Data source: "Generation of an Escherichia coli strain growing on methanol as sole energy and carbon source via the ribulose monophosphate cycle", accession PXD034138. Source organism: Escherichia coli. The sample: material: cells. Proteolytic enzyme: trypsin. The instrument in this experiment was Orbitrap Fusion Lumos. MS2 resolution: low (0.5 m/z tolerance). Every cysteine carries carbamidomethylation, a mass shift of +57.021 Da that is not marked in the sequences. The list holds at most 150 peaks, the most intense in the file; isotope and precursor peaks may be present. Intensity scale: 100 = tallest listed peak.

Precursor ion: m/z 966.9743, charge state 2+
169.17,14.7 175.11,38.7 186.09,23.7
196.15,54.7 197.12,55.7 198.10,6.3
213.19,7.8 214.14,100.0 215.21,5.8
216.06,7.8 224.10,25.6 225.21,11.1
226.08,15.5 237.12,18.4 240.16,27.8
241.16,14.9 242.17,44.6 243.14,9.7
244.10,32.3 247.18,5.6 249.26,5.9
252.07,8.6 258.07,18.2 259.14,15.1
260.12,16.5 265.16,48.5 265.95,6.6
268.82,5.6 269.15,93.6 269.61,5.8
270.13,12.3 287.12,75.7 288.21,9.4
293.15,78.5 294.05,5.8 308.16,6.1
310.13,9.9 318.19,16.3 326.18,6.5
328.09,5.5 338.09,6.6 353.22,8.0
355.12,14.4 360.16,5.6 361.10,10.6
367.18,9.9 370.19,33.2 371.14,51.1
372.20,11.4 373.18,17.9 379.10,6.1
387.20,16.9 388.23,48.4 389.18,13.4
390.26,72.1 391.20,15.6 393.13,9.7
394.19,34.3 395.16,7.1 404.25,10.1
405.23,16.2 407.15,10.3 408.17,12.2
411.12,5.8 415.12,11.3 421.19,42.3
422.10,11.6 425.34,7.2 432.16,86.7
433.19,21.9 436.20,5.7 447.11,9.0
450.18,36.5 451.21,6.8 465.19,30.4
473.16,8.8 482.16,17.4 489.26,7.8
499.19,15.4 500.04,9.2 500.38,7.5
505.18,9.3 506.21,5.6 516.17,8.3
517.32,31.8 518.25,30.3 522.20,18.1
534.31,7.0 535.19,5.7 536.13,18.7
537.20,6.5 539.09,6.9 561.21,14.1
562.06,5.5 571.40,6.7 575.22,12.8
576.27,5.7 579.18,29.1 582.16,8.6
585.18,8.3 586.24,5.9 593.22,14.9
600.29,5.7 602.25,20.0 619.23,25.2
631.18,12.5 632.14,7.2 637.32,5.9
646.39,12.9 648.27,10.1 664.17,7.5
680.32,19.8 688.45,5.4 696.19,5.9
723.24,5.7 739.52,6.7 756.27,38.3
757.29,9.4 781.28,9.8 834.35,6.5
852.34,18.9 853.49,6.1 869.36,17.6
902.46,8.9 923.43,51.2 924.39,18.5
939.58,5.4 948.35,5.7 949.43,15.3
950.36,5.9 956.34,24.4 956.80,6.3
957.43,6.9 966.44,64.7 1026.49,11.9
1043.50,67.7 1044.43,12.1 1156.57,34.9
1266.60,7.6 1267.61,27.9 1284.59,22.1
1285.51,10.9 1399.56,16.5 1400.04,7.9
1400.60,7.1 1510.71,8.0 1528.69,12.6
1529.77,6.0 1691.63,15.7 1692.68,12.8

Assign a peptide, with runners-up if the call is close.
QIYEDQLSSLHNDSKR - very strong

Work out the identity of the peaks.
214.14 a2, 390.26 y3, 1043.50 y9, 388.23 b3-NH3, 242.17 b2, 175.11 y1, 756.27 y6, 1156.57 y10, 1267.61 y11-NH3, 224.10 b2-H2O, 619.23 y5, 956.34 y8, 1284.59 y11, 602.25 y5-NH3, 522.20 y9 2+, 373.18 y3-NH3, 869.36 y7, 387.20 b3-H2O, 1399.56 y12, 405.23 b3, 391.20 y3 isotope, 949.43 a8, 389.18 b3-NH3 isotope, 1528.69 y13, 631.18 b5-H2O, 1044.43 y9 isotope, 1026.49 y9-NH3, 1285.51 y11 isotope, 757.29 y6 isotope, 505.18 y4, 516.17 b4-H2O, 1510.71 y13-H2O, 1266.60 y11-H2O, 534.31 b4, 1529.77 y13 isotope

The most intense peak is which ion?
The ion observed at m/z 214.14 is a2. It represents the first 2 residues (QI), charge 1+, minus CO.

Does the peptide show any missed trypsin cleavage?
The peptide has 1, after K15.